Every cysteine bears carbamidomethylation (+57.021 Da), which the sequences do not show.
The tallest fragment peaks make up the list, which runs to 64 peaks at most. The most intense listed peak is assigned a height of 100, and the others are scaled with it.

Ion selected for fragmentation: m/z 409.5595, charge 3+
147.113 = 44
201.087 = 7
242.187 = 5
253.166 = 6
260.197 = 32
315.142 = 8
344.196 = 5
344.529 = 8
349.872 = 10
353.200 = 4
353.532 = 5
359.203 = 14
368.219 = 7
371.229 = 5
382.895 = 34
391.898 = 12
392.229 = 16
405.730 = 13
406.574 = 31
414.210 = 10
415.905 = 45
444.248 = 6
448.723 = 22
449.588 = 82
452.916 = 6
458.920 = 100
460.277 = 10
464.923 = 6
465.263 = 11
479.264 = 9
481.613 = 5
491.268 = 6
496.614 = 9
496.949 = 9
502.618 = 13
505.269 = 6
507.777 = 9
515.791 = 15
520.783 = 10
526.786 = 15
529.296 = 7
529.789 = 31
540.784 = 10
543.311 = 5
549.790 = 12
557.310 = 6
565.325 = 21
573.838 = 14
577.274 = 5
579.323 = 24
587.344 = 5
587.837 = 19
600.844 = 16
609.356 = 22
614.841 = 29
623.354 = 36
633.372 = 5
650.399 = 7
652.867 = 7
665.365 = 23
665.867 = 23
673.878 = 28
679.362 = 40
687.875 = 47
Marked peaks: y1 147.113 | b2 315.142 | b3 414.210 | b6^2 448.723 | b7^2 505.269 | b8^2 540.784 | b4 577.274 | y5-NH3 633.372 | y5 650.399
Proposed peptide: (carb)-RDVYYRLAK
Est. probability: 25%
Other contenders: none
Measured neutral mass: 1225.657 Da

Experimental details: The study covers Homo sapiens and Mus musculus. Sample conditions: genotype: JMJD5 wild type. The digesting enzyme was trypsin. The peptide ions were fragmented by HCD; the mass spectrometer was Orbitrap Fusion Lumos.